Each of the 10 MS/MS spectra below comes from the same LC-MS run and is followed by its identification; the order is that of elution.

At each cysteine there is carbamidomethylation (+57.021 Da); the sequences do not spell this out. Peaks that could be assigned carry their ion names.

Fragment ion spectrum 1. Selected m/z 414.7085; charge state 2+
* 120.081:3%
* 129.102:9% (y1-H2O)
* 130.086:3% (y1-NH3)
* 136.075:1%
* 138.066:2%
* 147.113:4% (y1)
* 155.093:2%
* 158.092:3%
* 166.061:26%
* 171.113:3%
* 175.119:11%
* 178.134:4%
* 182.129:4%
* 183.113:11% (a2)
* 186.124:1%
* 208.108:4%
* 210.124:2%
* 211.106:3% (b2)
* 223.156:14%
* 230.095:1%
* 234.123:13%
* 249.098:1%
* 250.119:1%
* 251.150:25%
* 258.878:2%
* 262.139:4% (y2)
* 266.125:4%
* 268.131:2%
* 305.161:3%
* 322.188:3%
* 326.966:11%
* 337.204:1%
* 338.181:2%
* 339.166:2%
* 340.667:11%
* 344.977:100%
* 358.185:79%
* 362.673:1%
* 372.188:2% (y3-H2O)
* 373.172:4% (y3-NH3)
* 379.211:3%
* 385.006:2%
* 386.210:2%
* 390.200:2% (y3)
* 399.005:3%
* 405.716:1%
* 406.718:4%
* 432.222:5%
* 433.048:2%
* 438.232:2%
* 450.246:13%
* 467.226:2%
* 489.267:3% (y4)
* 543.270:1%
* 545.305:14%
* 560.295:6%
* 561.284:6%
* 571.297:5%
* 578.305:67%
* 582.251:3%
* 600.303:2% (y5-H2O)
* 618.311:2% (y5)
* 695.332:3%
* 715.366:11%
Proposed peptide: [-17.0265]-QVEVQDK (prob. 90%)

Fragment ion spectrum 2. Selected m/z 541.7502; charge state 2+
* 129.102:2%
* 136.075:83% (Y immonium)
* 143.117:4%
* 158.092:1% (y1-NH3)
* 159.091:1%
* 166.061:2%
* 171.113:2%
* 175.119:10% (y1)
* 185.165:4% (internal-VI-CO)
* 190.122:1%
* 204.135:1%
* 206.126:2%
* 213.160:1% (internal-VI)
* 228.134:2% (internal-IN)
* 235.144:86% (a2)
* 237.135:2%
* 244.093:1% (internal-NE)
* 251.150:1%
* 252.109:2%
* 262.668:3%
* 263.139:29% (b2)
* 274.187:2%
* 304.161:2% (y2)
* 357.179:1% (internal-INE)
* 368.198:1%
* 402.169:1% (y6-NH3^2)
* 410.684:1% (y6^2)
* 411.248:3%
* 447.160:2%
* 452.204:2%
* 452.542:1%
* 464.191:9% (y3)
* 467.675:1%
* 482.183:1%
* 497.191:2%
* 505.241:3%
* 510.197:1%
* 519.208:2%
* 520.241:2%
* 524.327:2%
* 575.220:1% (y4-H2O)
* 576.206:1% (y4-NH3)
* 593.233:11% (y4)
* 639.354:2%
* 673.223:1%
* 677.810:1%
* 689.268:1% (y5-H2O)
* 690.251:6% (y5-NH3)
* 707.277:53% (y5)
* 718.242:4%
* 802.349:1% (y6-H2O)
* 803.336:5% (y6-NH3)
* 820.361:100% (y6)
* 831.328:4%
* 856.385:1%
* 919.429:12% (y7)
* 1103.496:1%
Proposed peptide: YVINECER (prob. 99%)

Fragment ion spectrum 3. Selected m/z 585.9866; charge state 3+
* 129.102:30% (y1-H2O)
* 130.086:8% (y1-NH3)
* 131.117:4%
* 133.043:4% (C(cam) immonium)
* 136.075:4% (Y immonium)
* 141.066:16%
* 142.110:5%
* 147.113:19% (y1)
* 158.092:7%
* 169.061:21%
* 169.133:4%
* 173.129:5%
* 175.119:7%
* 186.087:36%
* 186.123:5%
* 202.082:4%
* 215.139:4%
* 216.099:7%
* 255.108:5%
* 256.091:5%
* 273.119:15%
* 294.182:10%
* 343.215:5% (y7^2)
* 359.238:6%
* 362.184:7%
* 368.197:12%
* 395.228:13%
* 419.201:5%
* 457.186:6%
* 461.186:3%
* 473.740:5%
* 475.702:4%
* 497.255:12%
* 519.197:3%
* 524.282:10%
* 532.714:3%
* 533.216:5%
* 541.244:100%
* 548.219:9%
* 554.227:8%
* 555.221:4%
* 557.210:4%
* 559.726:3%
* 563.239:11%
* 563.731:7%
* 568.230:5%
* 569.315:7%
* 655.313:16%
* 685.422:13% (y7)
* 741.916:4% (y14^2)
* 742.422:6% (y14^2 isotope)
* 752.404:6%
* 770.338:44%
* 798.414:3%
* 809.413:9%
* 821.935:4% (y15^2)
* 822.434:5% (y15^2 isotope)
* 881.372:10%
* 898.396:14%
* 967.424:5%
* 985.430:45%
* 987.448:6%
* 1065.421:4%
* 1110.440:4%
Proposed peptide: ICGKYTYGKPVVGSVK (prob. 90%)
Another precursor seems to contribute: ANSQDMETFK (2+, m/z 585.76): b2 186.087, b3 273.119, y2 294.182, y3 395.228, y5 655.313, y6 770.338, y7 898.396, y8 985.430

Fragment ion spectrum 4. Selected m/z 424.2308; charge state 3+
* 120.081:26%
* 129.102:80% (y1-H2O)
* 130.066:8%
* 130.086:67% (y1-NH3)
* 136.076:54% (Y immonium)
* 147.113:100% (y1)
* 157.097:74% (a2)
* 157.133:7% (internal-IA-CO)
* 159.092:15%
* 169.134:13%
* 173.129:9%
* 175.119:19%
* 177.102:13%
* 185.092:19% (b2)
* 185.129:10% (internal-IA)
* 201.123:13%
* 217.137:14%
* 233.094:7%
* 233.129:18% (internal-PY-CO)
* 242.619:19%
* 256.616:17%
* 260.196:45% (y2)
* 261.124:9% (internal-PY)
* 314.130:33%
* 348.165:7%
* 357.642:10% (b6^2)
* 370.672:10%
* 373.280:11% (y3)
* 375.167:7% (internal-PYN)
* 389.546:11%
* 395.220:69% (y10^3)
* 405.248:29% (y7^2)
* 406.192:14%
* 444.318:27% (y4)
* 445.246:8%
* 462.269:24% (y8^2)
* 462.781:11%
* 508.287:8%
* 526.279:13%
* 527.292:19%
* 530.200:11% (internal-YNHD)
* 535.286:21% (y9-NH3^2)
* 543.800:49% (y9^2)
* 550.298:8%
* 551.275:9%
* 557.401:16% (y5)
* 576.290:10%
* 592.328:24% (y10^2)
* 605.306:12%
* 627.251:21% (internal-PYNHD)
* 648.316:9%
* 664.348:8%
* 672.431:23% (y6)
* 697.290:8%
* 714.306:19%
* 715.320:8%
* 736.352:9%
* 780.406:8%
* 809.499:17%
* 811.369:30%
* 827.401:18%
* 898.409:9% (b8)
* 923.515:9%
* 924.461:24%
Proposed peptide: SPYNHDIALLK (prob. 99%)

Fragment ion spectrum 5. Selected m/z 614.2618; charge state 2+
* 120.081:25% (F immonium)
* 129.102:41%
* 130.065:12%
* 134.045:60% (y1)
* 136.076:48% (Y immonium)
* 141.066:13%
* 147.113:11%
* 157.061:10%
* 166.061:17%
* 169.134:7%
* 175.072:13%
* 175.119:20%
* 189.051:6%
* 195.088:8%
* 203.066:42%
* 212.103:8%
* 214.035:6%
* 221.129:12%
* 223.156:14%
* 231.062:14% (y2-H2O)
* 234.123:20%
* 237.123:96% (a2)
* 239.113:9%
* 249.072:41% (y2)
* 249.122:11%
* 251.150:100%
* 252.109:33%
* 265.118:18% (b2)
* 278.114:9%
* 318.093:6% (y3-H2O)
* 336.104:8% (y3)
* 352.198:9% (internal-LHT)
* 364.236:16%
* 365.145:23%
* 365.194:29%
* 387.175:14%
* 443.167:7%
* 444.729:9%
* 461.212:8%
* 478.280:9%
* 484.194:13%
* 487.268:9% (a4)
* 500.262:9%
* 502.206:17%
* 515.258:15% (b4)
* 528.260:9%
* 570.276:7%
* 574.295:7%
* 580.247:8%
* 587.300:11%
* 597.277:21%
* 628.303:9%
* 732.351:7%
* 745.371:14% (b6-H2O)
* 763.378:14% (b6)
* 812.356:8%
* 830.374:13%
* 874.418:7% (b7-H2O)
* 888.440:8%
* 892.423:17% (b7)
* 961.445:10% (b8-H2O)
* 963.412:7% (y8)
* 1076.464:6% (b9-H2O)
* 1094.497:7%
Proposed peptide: TYLHTFESDD (prob. 99%)

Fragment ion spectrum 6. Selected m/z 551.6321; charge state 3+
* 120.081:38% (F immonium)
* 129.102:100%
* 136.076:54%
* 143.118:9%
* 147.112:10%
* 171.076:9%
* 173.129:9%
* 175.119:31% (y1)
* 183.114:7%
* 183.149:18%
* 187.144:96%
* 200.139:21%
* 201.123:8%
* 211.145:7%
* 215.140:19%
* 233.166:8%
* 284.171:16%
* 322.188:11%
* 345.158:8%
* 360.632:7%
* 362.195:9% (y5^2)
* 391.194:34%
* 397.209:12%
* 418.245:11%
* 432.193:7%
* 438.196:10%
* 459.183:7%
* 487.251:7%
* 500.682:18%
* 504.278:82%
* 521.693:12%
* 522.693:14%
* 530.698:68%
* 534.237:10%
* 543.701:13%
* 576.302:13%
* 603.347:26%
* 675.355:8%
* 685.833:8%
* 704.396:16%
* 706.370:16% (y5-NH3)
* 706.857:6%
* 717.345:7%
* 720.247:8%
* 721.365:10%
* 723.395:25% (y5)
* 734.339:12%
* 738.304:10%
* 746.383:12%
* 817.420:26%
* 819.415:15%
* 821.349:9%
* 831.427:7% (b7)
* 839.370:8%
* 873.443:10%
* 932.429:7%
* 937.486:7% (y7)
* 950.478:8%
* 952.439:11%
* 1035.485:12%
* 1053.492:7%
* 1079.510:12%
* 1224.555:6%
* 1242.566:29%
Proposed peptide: LKEVVM[+15.9949]DVFSWKR (prob. 90%)
Another precursor seems to contribute: TIAKYEMDTVLSER (3+, m/z 552.61): b2 215.140, y3 391.194, y4 504.278, y5 603.347, y6 704.396, y7 819.415, b8 952.439, b9 1053.492, y10 1242.566

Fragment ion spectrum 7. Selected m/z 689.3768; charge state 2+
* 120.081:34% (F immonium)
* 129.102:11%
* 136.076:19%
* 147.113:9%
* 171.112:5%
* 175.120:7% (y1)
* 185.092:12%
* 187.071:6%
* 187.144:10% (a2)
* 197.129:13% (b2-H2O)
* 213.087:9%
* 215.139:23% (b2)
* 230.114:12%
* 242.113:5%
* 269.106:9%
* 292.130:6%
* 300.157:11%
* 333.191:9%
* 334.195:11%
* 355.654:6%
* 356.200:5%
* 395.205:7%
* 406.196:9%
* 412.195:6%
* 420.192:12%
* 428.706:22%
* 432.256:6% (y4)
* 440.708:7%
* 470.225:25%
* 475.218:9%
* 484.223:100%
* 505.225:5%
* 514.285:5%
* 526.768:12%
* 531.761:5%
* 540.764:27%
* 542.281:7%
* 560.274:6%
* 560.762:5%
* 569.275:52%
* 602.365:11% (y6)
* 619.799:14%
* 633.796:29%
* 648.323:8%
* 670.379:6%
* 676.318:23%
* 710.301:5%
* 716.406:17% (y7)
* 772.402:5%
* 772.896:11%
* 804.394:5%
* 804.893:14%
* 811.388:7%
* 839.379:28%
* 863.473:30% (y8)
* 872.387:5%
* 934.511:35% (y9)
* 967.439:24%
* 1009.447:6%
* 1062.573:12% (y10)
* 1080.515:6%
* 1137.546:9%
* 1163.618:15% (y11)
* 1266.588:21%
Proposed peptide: ITTQAFNGLSGLR (prob. 99%)

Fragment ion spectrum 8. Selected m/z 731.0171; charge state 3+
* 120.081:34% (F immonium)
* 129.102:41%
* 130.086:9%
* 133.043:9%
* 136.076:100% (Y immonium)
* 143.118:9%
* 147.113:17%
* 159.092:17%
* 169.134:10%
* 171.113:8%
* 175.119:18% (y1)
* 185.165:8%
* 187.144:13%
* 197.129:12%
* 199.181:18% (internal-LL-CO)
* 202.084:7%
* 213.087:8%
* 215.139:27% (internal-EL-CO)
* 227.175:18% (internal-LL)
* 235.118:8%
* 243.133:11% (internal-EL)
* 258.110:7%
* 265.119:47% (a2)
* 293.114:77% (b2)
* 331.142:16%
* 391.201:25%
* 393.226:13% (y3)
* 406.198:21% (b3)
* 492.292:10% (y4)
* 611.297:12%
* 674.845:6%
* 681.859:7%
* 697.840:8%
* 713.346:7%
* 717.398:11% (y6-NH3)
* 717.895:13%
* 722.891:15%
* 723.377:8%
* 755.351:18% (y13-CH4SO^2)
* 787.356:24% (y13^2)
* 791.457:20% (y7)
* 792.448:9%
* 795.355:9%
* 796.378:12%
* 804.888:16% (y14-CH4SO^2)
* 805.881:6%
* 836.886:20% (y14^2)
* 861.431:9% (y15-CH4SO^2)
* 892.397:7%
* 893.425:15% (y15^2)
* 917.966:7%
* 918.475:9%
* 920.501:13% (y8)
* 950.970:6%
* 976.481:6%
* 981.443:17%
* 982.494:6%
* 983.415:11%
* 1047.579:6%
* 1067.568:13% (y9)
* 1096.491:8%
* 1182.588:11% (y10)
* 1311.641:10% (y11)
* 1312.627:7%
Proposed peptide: YELLVDM[+15.9949]EDFEGNKVFAR (prob. 99%)

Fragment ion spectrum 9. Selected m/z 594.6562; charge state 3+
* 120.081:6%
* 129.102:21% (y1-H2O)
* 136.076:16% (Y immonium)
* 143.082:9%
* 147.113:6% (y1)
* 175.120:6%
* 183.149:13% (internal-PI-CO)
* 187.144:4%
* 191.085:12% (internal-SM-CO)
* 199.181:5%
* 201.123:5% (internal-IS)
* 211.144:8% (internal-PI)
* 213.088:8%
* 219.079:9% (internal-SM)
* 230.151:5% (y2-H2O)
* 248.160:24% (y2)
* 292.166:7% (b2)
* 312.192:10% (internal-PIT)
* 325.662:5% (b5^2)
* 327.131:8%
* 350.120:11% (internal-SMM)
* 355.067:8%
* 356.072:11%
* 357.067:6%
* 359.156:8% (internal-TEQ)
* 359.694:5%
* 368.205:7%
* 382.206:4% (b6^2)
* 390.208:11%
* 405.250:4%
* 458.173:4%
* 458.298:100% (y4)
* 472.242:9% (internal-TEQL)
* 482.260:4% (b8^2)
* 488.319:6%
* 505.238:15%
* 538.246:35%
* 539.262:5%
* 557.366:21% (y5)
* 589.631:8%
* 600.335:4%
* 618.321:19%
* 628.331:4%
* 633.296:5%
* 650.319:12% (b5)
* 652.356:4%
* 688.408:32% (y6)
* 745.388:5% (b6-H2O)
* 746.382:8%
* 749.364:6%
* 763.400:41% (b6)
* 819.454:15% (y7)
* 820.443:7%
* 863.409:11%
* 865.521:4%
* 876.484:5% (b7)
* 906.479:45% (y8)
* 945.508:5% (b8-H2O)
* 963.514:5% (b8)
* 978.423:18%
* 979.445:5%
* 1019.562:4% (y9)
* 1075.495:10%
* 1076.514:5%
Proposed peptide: YKTEQLISMMVPITK (prob. 99%)

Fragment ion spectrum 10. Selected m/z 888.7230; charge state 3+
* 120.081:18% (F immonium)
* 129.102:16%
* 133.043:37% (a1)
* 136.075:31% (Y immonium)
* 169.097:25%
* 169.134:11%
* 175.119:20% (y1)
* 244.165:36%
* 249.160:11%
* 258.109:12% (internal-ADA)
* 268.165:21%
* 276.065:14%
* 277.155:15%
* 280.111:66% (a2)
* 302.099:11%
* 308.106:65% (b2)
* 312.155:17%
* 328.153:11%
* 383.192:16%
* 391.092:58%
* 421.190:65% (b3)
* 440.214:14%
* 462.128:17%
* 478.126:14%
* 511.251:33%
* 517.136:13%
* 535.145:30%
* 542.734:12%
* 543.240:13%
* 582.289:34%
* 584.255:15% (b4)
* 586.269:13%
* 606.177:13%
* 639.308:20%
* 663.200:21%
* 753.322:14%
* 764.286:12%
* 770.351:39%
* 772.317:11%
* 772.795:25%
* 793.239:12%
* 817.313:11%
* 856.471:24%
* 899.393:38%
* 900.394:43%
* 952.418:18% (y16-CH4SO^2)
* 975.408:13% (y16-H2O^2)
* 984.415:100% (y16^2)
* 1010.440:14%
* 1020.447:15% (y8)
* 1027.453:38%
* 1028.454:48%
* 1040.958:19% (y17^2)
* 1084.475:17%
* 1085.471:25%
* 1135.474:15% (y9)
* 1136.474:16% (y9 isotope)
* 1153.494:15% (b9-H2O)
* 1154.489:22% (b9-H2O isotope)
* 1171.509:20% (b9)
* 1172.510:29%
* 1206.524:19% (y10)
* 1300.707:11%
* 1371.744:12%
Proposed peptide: CFIYIPTEM[+15.9949]TWADAEKNCQDR (prob. 90%)

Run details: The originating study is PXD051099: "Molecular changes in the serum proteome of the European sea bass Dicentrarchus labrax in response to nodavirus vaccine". The sample originates from Dicentrarchus labrax. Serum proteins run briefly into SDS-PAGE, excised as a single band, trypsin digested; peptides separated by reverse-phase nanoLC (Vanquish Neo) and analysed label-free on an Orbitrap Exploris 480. Recorded for this sample: material: blood serum. Protease used: trypsin. The instrument was Orbitrap Exploris 480.